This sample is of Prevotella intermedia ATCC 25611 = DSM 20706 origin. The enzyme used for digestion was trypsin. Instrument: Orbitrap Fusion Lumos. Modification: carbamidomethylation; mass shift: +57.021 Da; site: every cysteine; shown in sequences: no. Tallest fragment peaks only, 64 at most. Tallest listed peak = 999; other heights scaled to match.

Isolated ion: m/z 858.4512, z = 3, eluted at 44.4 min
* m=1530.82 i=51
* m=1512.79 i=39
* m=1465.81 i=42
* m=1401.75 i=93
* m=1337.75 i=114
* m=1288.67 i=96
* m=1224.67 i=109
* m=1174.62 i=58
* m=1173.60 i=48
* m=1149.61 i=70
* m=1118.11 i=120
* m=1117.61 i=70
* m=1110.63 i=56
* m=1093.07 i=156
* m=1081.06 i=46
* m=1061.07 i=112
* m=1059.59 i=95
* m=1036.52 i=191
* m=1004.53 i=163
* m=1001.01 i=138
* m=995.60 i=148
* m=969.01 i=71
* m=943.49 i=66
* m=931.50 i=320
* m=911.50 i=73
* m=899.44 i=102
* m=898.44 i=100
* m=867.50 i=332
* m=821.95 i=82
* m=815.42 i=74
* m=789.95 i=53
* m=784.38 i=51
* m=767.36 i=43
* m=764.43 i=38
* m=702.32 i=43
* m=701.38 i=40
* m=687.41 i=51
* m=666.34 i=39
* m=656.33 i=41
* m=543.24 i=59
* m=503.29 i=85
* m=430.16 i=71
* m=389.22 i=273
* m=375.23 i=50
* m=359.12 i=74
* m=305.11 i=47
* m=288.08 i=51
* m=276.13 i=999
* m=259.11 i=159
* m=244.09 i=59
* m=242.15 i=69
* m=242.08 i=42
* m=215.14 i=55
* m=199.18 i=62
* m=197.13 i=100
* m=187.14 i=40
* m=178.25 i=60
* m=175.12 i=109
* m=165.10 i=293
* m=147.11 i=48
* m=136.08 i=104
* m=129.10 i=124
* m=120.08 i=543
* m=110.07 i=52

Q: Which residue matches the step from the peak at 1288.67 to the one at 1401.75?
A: Peak-to-peak difference 113.08; matches leucine or isoleucine (L/I), residue mass 113.08.

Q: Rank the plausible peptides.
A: {"FQILADNELQLNDKPM[Oxidation]ALQTVR": "99%"}

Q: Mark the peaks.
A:
| m/z | ion |
|---|---|
| 175.12 | y_1 |
| 375.23 | y_3 |
| 503.29 | y_4 |
| 687.41 | y_6 |
| 931.50 | y_8 |
| 1059.59 | y_9 |
| 1174.62 | y_10 |
| 1288.67 | y_11 |
| 1401.75 | y_12 |
| 701.38 | y_12²⁺ |
| 821.95 | y_14²⁺ |
| 943.49 | y_16²⁺ |
| 1001.01 | y_17²⁺ |
| 1036.52 | y_18²⁺ |
| 1093.07 | y_19²⁺ |
| 1149.61 | y_20²⁺ |
| 276.13 | b_2 |
| 389.22 | b_3 |
| 867.50 | y_8-CH4SO |
| 995.60 | y_9-CH4SO |
| 1110.63 | y_10-CH4SO |
| 1224.67 | y_11-CH4SO |
| 1337.75 | y_12-CH4SO |
| 1465.81 | y_13-CH4SO |
| 1512.79 | y_13-NH3 |
| 789.95 | y_14-CH4SO²⁺ |
| 911.50 | y_16-CH4SO²⁺ |
| 969.01 | y_17-CH4SO²⁺ |
| 1004.53 | y_18-CH4SO²⁺ |
| 1061.07 | y_19-CH4SO²⁺ |
| 1117.61 | y_20-CH4SO²⁺ |
| 259.11 | b_2-NH3 |
| 242.15 | internal-QI |
| 244.09 | internal-NE |
| 359.12 | internal-DNE |
| 430.16 | internal-ADNE |
| 120.08 | imm(F) |
| 1118.11 | y_20-CH4SO²⁺ M+1 |

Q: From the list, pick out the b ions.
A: b2 and b3.